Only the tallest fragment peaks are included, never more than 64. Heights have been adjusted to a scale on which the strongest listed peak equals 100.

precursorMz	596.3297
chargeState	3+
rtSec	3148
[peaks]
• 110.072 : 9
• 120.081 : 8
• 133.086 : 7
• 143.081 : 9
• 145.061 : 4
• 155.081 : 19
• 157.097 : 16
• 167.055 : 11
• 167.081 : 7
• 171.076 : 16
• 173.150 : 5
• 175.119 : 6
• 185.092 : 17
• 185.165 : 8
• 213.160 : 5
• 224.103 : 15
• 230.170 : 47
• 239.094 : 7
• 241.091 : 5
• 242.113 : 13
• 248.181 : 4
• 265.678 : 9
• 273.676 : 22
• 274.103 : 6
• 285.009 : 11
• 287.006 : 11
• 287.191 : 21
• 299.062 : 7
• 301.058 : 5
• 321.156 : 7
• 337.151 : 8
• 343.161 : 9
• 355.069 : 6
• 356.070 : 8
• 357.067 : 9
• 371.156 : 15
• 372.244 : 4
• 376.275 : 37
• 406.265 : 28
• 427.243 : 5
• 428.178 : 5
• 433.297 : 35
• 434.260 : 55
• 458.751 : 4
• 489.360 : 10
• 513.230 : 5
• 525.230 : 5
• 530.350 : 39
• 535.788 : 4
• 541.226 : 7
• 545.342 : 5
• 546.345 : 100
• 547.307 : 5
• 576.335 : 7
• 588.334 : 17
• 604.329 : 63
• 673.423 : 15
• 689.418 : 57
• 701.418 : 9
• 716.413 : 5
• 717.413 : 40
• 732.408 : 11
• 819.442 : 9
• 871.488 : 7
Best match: [+229.1629]-GFP[+15.9949]GLPGPSGEP[+15.9949]GK[+229.1629]
Conf.: 75%
Fragment assignments: 376.275: y1, 433.297: y2, 546.345: y3, 273.676: y3^2+, 732.408: y5, 819.442: y6, 458.751: y7^2+, 535.788: y9^2+, 287.191: b1, 434.260: b2, 547.307: b3, 604.329: b4, 717.413: b5, 871.488: b7, 406.265: a2, 576.335: a4, 689.418: a5, 143.081: internal-P[+15.9949]G-CO, 145.061: internal-SG, 155.081: internal-PG, 157.097: internal-PS-CO, 167.081: internal-PS-H2O, 171.076: internal-P[+15.9949]G, 185.092: internal-PS, 224.103: internal-GPS-H2O, 242.113: internal-GPS, 274.103: internal-SGE, 371.156: internal-PSGE, 525.230: internal-PGPSGE, 541.226: internal-PSGEP[+15.9949]G, 120.081: immonium F, 230.170: cleaved tag

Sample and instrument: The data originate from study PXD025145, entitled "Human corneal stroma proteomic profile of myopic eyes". organism=Homo sapiens. Sample details: run type: fraction series; material: corneal stroma tissue (surgical lenticule); clinical group: myopia; tmt channels: low myopia (3 pools) and high myopia (3 pools); fraction: fraction 11. Proteolytic enzyme: trypsin. The fragmentation method was HCD, and the measurements were made on Q Exactive.